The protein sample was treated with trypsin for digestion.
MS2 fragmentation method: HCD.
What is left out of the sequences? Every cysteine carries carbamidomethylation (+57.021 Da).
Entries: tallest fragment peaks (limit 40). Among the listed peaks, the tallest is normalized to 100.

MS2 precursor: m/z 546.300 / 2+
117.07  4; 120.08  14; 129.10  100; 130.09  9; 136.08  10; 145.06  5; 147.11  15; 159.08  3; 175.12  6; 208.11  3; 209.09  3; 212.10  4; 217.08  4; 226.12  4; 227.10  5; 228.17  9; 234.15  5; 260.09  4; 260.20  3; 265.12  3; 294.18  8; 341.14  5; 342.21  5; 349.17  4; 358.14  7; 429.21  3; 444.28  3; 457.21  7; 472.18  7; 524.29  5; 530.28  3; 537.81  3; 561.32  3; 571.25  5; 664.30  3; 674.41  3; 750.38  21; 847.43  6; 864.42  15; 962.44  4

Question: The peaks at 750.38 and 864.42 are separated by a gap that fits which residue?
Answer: Measured gap 114.04 versus residue mass 114.04: a match to asparagine (N).

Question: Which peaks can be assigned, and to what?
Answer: 129.10 = y1-18 | 750.38 = y6 | 864.42 = y7 | 147.11 = y1 | 120.08 = immonium F | 130.09 = y1-17 | 228.17 = b2 | 294.18 = y2 | 457.21 = PEMV internal | 358.14 = PEM internal | 524.29 = y4 | 342.21 = b3 | 341.14 = NPE internal

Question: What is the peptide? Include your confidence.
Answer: {"VKNPEMVFK": "99%"}

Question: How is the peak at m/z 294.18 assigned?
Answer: The peak at m/z 294.18 belongs to y2, i.e. the last 2 residues (FK), charge 1+.

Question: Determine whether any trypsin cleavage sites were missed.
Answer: Count: 1. Location: after K2.

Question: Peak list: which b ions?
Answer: b2 and b3.